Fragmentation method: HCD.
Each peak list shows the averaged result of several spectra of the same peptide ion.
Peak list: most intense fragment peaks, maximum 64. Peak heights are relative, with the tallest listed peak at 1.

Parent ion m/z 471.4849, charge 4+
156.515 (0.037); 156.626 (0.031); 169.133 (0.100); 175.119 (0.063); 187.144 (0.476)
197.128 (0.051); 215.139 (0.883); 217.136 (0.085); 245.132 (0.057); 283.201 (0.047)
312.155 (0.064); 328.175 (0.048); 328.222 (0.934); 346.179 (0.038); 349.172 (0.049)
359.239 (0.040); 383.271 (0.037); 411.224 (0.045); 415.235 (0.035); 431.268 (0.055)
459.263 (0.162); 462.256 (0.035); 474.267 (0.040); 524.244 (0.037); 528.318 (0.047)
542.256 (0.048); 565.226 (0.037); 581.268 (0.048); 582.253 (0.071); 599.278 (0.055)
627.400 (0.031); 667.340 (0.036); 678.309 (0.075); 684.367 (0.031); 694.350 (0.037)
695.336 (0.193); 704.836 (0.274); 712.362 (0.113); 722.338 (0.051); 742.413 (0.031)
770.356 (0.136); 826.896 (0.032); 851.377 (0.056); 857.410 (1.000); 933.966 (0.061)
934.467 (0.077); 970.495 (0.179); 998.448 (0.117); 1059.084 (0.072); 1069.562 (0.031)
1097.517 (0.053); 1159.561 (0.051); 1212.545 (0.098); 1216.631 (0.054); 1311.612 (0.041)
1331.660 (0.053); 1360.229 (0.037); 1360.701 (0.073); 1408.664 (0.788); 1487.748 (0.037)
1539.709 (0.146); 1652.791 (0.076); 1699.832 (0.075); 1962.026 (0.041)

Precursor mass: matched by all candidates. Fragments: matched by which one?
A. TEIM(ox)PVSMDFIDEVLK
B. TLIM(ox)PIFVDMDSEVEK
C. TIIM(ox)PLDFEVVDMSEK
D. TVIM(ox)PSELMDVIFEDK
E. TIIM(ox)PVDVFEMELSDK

Answer: E
How many b and y ions match? 4 for A, 5 for B, 6 for C, 0 for D and 12 for E.

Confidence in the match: 0.95
Marked peaks: 187.144 (a2) | 197.128 (b2-H2O) | 215.139 (b2) | 312.155 (int PVD) | 328.222 (b3) | 349.172 (y3) | 411.224 (int PVDV) | 462.256 (y4) | 704.836 (y12^2+) | 722.338 (y6) | 851.377 (y7) | 998.448 (y8) | 1097.517 (y9) | 1212.545 (y10) | 1311.612 (y11) | 1408.664 (y12)